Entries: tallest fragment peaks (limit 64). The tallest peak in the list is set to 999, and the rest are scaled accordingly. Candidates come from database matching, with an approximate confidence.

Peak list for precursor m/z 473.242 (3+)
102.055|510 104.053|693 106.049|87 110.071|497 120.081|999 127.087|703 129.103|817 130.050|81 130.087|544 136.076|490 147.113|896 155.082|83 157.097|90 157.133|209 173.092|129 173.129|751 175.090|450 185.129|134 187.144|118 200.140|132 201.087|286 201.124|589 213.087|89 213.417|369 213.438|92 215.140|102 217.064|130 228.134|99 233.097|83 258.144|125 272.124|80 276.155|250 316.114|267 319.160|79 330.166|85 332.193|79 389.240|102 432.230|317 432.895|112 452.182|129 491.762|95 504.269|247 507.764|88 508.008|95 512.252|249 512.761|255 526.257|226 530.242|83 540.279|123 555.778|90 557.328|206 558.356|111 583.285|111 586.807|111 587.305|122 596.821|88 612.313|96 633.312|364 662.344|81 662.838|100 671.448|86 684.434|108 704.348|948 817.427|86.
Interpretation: SLEAEALAEDIEK (prob. 99%)
Elemental formula: C60H100N14O25; Share of listed intensity explained: 42%; Backbone bonds with an ion: 10 of 12; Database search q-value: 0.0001; Protein: SLIT-ROBO Rho GTPase-activating protein 3 (Srgap3, Q812A2); Species: Mus musculus; Measured neutral mass: 1416.704 Da
Labelled peaks:
102.06,immonium E
129.10,y(1)-18
130.09,y(1)-17
147.11,y(1)
173.13,a(2)
201.12,b(2)
258.14,y(2)-18
272.12,internal AEA
276.16,y(2)
316.11,internal AED
330.17,b(3)
389.24,y(3)
504.27,y(4)
530.24,b(5)
633.31,y(5)
704.35,y(6)
817.43,y(7)

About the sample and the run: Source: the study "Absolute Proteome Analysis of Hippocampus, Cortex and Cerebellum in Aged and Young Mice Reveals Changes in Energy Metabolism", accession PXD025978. Source organism: Mus musculus. Experimental condition: strain: C57BL/10J; extract: SDS lysate, MED FASP LysC and trypsin digest. Digested with trypsin. Mass spectrometer Q Exactive HF, fragmentation HCD.